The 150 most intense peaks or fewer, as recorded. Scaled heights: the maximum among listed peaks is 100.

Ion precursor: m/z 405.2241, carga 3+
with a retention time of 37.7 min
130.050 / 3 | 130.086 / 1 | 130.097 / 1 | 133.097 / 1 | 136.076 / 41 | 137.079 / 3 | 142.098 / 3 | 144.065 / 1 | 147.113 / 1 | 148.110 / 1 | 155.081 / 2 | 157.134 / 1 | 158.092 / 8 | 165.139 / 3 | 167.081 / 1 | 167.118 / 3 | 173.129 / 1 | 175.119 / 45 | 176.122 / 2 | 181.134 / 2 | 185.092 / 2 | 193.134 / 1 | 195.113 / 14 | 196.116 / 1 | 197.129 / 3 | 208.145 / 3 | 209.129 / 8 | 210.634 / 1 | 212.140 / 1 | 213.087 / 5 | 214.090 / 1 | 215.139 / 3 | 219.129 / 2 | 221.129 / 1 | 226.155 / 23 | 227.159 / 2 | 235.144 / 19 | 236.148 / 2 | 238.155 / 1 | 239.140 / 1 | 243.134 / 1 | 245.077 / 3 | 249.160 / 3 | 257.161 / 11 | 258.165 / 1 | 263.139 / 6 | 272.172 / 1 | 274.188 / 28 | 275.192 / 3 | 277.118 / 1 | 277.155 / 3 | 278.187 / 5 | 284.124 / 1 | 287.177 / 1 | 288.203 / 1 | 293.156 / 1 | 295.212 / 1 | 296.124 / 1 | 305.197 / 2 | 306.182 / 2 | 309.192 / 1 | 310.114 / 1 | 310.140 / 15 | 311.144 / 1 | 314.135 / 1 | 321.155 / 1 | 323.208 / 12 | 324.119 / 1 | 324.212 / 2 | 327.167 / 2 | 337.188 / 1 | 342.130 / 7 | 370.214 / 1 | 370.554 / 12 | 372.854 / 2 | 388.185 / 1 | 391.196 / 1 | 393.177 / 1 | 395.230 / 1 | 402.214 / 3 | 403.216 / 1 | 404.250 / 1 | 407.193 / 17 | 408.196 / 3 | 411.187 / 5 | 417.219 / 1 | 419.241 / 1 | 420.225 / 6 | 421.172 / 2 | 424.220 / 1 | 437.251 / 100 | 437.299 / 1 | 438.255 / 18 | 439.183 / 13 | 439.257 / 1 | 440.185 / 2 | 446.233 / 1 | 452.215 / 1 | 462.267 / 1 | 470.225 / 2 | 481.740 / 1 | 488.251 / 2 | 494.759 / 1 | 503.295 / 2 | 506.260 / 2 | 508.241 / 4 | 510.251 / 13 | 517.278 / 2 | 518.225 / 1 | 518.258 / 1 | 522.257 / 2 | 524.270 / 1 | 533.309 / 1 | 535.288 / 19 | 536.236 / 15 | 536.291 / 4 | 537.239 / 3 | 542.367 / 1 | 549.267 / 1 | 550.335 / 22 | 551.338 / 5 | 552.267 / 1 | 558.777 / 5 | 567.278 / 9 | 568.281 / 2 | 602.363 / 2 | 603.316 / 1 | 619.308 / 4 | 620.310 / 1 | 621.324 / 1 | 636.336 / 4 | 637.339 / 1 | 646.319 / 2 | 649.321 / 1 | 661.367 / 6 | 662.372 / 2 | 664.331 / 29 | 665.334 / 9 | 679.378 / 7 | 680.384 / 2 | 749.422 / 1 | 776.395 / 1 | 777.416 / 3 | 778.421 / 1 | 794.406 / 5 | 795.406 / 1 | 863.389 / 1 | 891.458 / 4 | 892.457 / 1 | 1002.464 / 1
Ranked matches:
* KPPPDEIYVR, probability 0.99
Modified residues: none | Share of listed intensity explained: 81% | Protein match: Glutathione S-transferase A4 (GSTA4, O15217) | Position in protein: 205-214 | Species: Homo sapiens | Precursor neutral mass: 1212.650 Da | Residues the ladder does not order: K1-P2
Fragment annotation: imm Y at 136.076, imm Y M+1 at 137.079, y1-NH3 at 158.092, internal PP-CO at 167.118, y1 at 175.119, y1 M+1 at 176.122, internal PD-CO at 185.092, internal PP at 195.113, internal PP M+1 at 196.116, b2-H2O at 208.145, b2-NH3 at 209.129, b4²⁺ at 210.634, internal PD at 213.087, internal PD M+1 at 214.090, internal EI-CO at 215.139, y3²⁺ at 219.129, b2 at 226.155, b2 M+1 at 227.159, internal YV-CO at 235.144, internal YV-CO M+1 at 236.148, internal EI at 243.134, internal DE at 245.077, internal IY-CO at 249.160, y2-NH3 at 257.161, y2-NH3 M+1 at 258.165, internal YV at 263.139, y2 at 274.188, y2 M+1 at 275.192, internal IY at 277.155, a3 at 295.212, b3-H2O at 305.197, b3-NH3 at 306.182, internal PPD at 310.140, internal PPD M+1 at 311.144, b3 at 323.208, internal PDE-H2O at 324.119, b3 M+1 at 324.212, internal PDE at 342.130, internal PPPD at 407.193, internal PPPD M+1 at 408.196, y3-H2O at 419.241, y3-NH3 at 420.225, y3 at 437.251, y3 M+1 at 438.255, internal PPDE at 439.183, y3 M+2 at 439.257, internal PPDE M+1 at 440.185, y7²⁺ at 446.233, y8²⁺ at 494.759, b5-H2O at 517.278, b5-NH3 at 518.258, y4-NH3 at 533.309, b5 at 535.288, internal PPPDE at 536.236, b5 M+1 at 536.291, internal PPPDE M+1 at 537.239, y4 at 550.335, y4 M+1 at 551.338, internal PPDEI at 552.267, a6 at 636.336, a6 M+1 at 637.339, b6-H2O at 646.319, internal PPPDEI at 649.321, y5-H2O at 661.367, y5-H2O M+1 at 662.372, b6 at 664.331, b6 M+1 at 665.334, y5 at 679.378, y5 M+1 at 680.384, a7 at 749.422, y6-H2O at 776.395, b7 at 777.416, b7 M+1 at 778.421, y6 at 794.406, y6 M+1 at 795.406, y7 at 891.458, y7 M+1 at 892.457

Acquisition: Taxonomy: Homo sapiens. Sample details: clinical group: histologically normal; time: fetal; material: ovary; extract: SDS-PAGE gel protein fractionation; method: gel fractionation, LTQ Orbitrap Velos; fraction: 21. Proteins were cut into peptides with trypsin. Fragmentation was carried out by HCD.